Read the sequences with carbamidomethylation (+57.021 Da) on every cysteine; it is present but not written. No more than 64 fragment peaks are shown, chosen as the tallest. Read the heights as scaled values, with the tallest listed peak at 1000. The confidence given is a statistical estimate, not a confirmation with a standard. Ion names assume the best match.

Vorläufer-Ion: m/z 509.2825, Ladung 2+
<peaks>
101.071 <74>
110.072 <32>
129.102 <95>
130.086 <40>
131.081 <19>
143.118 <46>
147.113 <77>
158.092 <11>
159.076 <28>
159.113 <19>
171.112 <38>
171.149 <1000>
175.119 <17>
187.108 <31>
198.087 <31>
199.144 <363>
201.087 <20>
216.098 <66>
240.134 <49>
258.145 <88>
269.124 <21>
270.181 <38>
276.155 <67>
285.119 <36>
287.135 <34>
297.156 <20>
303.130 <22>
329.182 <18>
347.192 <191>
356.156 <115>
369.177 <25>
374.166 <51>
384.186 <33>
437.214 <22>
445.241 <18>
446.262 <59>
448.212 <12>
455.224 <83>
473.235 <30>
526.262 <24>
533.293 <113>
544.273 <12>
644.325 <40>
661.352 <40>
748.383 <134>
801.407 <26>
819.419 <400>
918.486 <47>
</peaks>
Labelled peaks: 147.113 = y1, 276.155 = y2, 347.192 = y3, 446.262 = y4, 533.293 = y5, 661.352 = y6, 748.383 = y7, 819.419 = y8, 918.486 = y9, 199.144 = b2, 270.181 = b3, 129.102 = y1-H2O, 130.086 = y1-NH3, 258.145 = y2-H2O, 329.182 = y3-H2O, 644.325 = y6-NH3, 801.407 = y8-H2O, 171.149 = a2, 131.081 = internal AS-CO, 143.118 = internal VA-CO, 159.076 = internal AS, 159.113 = internal SV-CO, 171.112 = internal VA, 187.108 = internal SV, 198.087 = internal SQ-H2O, 201.087 = internal AE, 216.098 = internal SQ, 269.124 = internal ASQ-H2O, 285.119 = internal SQS-H2O, 287.135 = internal ASQ, 303.130 = internal SQS, 374.166 = internal ASQS, 101.071 = imm Q
Sequence: VVASQSVAEK, high
Chemical formula: C43H76N12O16 | Calculated mass: 1016.5502 Da | Precursor mass error: +0.2 ppm | Share of listed intensity explained: 87% | Bonds covered: 9 of 9 | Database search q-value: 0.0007 | Residues whose order the peaks leave open: none

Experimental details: Organism of origin: Synechococcus elongatus PCC 7942 = FACHB-805. Proteins were cut into peptides with trypsin. Instrument of acquisition: Q Exactive.